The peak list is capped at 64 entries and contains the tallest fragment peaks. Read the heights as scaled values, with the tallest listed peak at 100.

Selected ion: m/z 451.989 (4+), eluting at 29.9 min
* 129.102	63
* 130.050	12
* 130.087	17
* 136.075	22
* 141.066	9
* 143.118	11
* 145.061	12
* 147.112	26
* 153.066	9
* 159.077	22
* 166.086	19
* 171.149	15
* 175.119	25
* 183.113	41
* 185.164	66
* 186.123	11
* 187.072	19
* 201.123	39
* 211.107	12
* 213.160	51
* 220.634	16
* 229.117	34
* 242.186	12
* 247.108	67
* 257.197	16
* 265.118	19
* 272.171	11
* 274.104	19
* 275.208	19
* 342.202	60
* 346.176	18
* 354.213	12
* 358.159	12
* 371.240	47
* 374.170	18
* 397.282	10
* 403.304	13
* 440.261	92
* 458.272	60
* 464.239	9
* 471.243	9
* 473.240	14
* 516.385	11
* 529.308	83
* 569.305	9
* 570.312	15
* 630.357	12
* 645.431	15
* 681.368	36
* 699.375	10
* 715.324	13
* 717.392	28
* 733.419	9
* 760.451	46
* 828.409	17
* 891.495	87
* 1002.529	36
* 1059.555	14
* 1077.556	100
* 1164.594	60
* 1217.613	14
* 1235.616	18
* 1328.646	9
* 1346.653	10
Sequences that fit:
1. LVEVEASGEMDELKKK, 0.99
Formula: C77H133N19O28S; Share of listed intensity explained: 45%; Bonds covered: 12 of 15; Protein's organism: Sordaria macrospora
Peaks accounted for: 147.112 = y(1), 275.208 = y(2), 403.304 = y(3), 516.385 = y(4), 645.431 = y(5), 760.451 = y(6), 891.495 = y(7), 1077.556 = y(9), 1164.594 = y(10), 1235.616 = y(11), 213.160 = b(2), 342.202 = b(3), 570.312 = b(5), 129.102 = y(1)-H2O, 130.087 = y(1)-NH3, 257.197 = y(2)-H2O, 1002.529 = y(8)-H2O, 1059.555 = y(9)-H2O, 1217.613 = y(11)-H2O, 1346.653 = y(12)-H2O, 185.164 = a(2), 274.104 = internal-SGE, 358.159 = internal-EVE

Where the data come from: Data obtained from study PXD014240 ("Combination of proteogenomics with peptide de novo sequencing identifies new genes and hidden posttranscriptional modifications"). Sample source (organism): Sordaria macrospora. Conditions of this sample: strain: R19027 (wild type); genotype: wild type; genome: PRJNA391581; material: mycelium; time: 7 days; medium: BMM liquid medium; method: trypsin digestion, pH 8. Digested with trypsin.